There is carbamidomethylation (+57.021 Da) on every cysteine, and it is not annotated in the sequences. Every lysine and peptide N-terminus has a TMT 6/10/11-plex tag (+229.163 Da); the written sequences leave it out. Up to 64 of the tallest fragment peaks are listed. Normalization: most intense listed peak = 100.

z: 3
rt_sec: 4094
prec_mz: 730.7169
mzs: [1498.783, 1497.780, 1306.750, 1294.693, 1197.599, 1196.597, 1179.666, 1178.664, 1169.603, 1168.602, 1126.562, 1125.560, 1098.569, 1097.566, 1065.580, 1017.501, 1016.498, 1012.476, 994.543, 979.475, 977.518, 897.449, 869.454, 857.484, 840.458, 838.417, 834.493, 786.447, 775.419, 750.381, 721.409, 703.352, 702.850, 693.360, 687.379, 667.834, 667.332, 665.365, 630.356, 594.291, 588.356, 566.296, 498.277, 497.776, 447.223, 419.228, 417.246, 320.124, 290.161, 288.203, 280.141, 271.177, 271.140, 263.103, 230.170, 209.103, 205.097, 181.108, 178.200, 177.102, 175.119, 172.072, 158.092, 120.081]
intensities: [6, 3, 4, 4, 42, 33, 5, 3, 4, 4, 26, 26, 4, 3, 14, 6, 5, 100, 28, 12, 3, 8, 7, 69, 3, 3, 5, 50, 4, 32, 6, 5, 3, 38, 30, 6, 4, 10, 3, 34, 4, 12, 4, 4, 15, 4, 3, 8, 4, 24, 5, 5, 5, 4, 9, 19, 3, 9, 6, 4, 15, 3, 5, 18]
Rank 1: GCFVGFDLAHAVGNVELR
Chance of being right: 0.99
PTMs: only the fixed ones | Chemical formula: C95[13C]4H153N26[15N]O27S | Calculated monoisotopic mass: 2189.1254 Da | Source protein: Kynureninase (Kynu, Q9CXF0) | Taxon: Mus musculus | Residues the ladder does not order: G1-C2, N14-V15
Fragment matches:
ion	m/z
F immonium	120.081
y1-NH3	158.092
internal GN	172.072
y1	175.119
internal GF-CO	177.102
internal AH-CO	181.108
internal GF	205.097
internal AH	209.103
cleaved tag	230.170
internal FD	263.103
internal VGN	271.140
y2-NH3	271.177
internal AHA	280.141
y2	288.203
internal GFD	320.124
y3	417.246
a2	419.228
b2	447.223
y9++	497.776
y9++ M+1	498.277
a3	566.296
b3	594.291
y5	630.356
a4	665.365
b10++	667.332
b10++ M+1	667.834
y6	687.379
b4	693.360
b11++	702.850
b11++ M+1	703.352
b5	750.381
y7	786.447
y8-NH3	840.458
y8	857.484
a6	869.454
b6	897.449
y9-NH3	977.518
y9	994.543
b7	1012.476
y10	1065.580
a8	1097.566
a8 M+1	1098.569
b8	1125.560
b8 M+1	1126.562
a9	1168.602
a9 M+1	1169.603
y11	1178.664
b9	1196.597
b9 M+1	1197.599
y14	1497.780

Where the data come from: In terms of species, the sample is from Mus musculus. Recorded for this sample: run type: fraction series; material: liver; genotype: Hlcs floxed; time: 24 h fasted; tmt mix: eGFP-injected control and iCre-injected Hlcs liver knockout; fraction: 9. The proteins were cleaved with trypsin. MS/MS on Orbitrap Fusion Lumos, fragmentation by HCD.